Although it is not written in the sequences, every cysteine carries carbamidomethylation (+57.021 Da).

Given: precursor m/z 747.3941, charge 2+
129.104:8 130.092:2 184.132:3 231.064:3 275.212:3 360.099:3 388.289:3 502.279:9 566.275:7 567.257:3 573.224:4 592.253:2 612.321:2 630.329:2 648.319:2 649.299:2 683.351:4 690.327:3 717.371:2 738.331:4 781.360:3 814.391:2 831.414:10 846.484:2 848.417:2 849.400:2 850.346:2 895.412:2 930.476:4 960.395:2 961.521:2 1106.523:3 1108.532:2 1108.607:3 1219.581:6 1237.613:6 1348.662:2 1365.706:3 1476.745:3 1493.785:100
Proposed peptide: KQEFDTVEEIKK
Probability: 0.99
Modifications: none
Molecular formula: C66H108N16O23
Monoisotopic mass: 1492.7773 Da
Precursor mass error: -2.5 ppm
Intensity explained: 59%
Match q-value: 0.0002
Fragment ions: y2 +KK = 275.21; y3 +I = 388.29; y7 = 846.48; y8 +D = 961.52; y9 +F = 1108.61; y10 +E = 1237.61; y11 +Q = 1365.71; y11^2+ = 683.35; b7 = 848.42; b10 +EEI = 1219.58; y11-NH3 = 1348.66; precursor = 1493.79

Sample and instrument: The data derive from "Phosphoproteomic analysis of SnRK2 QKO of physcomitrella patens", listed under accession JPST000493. Recorded for this sample: organism: Physcomitrella patens. The digesting enzyme was trypsin. MS/MS acquired on TripleTOF 5600.